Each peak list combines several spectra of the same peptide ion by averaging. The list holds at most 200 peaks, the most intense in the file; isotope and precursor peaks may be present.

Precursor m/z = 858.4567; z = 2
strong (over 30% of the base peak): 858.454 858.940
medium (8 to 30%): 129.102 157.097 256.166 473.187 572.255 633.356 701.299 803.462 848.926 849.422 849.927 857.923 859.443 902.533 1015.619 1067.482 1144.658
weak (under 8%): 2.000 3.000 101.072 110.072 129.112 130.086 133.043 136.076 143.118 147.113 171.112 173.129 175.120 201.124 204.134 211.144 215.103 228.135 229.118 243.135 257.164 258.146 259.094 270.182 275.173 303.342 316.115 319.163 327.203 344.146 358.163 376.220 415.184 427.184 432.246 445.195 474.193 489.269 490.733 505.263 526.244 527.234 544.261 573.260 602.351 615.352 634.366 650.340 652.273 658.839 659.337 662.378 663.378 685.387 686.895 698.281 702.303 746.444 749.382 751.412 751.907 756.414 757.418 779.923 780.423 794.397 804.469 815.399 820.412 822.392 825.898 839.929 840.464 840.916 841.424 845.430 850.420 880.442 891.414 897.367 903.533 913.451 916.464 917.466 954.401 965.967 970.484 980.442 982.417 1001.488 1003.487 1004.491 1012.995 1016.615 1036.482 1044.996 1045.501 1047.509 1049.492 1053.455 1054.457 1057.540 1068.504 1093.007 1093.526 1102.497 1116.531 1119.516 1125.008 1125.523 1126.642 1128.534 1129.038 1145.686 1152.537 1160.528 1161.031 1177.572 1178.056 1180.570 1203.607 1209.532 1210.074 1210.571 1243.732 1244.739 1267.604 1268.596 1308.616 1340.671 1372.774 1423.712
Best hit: (+58.01)-VGEEVEIVGIKETQK
Chance of being right: 99%
Next best: none
Modified residues: carboxymethylation on the N-terminus; Molecular formula: C74H126N18O28; Calculated mass: 1714.8989 Da; Explained intensity: 48%; Bonds covered: 14 of 14
Peak assignments: y1 (147.113); y2 (275.173); y3 (376.220); y4 (505.263); y5 (633.356); y6 (746.444); y7 (803.462); y8 (902.533); y9 (1015.619); y10 (1144.658); y11 (1243.732); y12 (1372.774); y12^2+ (686.895); y13^2+ (751.412); y14^2+ (779.923); b2 (215.103); b3 (344.146); b4 (473.187); b5 (572.255); b6 (701.299); b8 (913.451); b9 (970.484); y1-H2O (129.102); y2-H2O (257.164); y2-NH3 (258.146); y5-H2O (615.352); y10-H2O (1126.642); a1 (130.086); a4 (445.195); a5 (544.261); precursor^2+ (858.454); internal GI-CO (143.118); internal VG (157.097); internal GI (171.112); internal EV-CO (201.124); internal EV (229.118); internal EI (243.135); internal EE (259.094); internal IVG (270.182); internal GEE (316.115); internal EEV (358.163); internal GEEV (415.184); Q immonium (101.072); b4 iso1 (474.193); b5 iso1 (573.260); y5 iso1 (634.366); b6 iso1 (702.303); y13^2+ iso1 (751.907); y14^2+ iso1 (780.423); y7 iso1 (804.469); y8 iso1 (903.533); y9 iso1 (1016.615); y11 iso1 (1244.739)

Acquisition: The sample was obtained from Escherichia coli. Fragmented using HCD.